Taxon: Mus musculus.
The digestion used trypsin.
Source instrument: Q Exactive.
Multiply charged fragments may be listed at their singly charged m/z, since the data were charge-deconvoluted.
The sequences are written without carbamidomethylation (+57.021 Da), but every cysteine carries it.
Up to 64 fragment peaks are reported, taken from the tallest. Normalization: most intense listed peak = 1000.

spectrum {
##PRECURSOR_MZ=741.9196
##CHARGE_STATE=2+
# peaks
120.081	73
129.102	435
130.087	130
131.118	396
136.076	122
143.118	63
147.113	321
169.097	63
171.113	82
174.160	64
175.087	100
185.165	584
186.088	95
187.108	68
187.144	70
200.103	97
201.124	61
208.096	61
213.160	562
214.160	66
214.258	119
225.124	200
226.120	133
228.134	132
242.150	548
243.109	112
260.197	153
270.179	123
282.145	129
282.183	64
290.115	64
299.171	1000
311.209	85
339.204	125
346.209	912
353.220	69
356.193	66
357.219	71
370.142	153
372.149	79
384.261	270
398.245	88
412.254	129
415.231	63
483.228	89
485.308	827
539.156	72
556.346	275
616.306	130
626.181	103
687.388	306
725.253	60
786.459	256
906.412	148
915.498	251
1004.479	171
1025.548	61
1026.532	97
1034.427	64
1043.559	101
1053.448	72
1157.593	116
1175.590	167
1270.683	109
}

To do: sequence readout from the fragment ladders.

The 2+ precursor ion, m/z 741.9196, has neutral mass 1481.825 Da.

y series, read from the C-terminus, starting from water plus a proton (19.018):
y1 147.113: +128.095 = K
y2 260.197: +113.084 = L/I
y 485.308: +225.111 = tentatively P + Q, order unknown
y 556.346: +71.038 = A
y 687.388: +131.042 = M
y 786.459: +99.071 = V
y 915.498: +129.039 = E
y 1043.559: +128.061 = Q
y 1157.593: +114.034 = N
y 1270.683: +113.090 = L/I
Taking the last y ion from MH+ leaves 212.15 = tentatively L/I + V, order unknown

So far the sequence reads [gap 212.15]LNQEVMA[gap 225.111]LK, with masses in place of the unread parts. Leu and Ile weigh the same, so both are written L.

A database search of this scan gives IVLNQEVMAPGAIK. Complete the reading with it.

212.15 = IV (calculated 212.152)
225.111 = PGA (calculated 225.111)
Total: 1481.828 Da calculated, 1481.825 Da from the precursor.

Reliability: high, 99%
Fragment annotation: 129.102 -> y1-H2O+; 130.087 -> y1-NH3+; 147.113 -> y1+; 185.165 -> a2+; 213.160 -> b2+; 226.120 -> APG internal; 242.150 -> GAI internal; 260.197 -> y2+; 339.204 -> PGAI internal; 356.193 -> LNQ internal; 372.149 -> NQE internal; 485.308 -> y5+; 556.346 -> y6+; 687.388 -> y7+; 786.459 -> y8+; 915.498 -> y9+; 1025.548 -> y10-H2O+; 1026.532 -> y10-NH3+; 1043.559 -> y10+; 1157.593 -> y11+; 1270.683 -> y12+